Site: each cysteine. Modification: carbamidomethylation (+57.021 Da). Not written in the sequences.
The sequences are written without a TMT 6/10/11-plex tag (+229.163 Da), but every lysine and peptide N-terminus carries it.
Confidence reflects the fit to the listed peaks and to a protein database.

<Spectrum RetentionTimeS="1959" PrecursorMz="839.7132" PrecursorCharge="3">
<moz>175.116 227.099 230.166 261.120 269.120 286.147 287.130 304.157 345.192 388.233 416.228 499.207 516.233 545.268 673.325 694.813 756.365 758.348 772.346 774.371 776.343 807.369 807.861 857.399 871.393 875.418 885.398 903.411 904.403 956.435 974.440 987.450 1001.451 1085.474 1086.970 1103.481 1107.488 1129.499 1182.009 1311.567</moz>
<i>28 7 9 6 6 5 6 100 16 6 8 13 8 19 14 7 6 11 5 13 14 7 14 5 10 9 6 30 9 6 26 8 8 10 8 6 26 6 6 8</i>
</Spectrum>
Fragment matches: [(175.116, "y1"), (304.157, "y2"), (516.233, "y4"), (776.343, "y6"), (974.440, "y8"), (1103.481, "y9"), (694.813, "y11++"), (807.861, "y13++"), (1086.970, "y18++"), (345.192, "b1"), (416.228, "b2"), (545.268, "b3"), (673.325, "b4"), (774.371, "b5"), (903.411, "b6"), (1129.499, "b8"), (772.346, "b11++"), (871.393, "b13++"), (1001.451, "b15++"), (1107.488, "b17++"), (286.147, "y2-H2O"), (287.130, "y2-NH3"), (499.207, "y4-NH3"), (956.435, "y8-H2O"), (1085.474, "y9-H2O"), (756.365, "b5-H2O"), (885.398, "b6-H2O"), (388.233, "a2"), (875.418, "a6"), (227.099, "internal EP"), (261.120, "internal PY"), (230.166, "tag ion")]
Interpretation: DAEQTEPEQ[Deamidated]REPTPYPDER (0.99)
Molecular formula: C103[13C]4H162N27[15N]O42
Precursor error: -13.0 ppm
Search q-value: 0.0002
Order not fixed by the main ion series: P7-E8, Q9-R10, P12-T13, P14-Y15, P16-D17

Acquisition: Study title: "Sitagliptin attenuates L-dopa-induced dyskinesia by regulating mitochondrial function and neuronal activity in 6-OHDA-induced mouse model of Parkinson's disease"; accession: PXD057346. The sample was taken from Mus musculus. Experimental condition: run type: fraction series; material: striatum; mixed conditions: vehicle + L-dopa and sitagliptin + L-dopa; fraction: fraction 01. The proteins had been digested by trypsin. Run on Orbitrap Exploris 240, fragmented with HCD.